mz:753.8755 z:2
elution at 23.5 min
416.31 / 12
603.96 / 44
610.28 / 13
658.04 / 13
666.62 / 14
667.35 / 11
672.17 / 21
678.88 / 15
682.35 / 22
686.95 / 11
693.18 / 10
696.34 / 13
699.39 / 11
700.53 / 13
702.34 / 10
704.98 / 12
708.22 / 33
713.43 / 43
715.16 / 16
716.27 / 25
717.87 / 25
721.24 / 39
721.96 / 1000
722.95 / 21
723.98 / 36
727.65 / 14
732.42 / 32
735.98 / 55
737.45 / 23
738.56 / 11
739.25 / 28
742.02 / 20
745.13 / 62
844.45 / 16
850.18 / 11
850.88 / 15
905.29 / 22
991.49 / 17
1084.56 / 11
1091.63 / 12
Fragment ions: {"716.27": "b4+"}
Likeliest peptide: [TMT6plex]-ENNEM[Oxidation]VELQR
Assignment confidence: 60%
Measured neutral mass: 1505.736 Da

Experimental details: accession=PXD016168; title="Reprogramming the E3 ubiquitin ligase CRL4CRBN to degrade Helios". Sample source (organism): Homo sapiens. Proteolysis: trypsin. The measurements used Orbitrap Fusion Lumos as the mass spectrometer and CID for fragmentation. Fragment masses are of low resolution, good to about 0.5 m/z.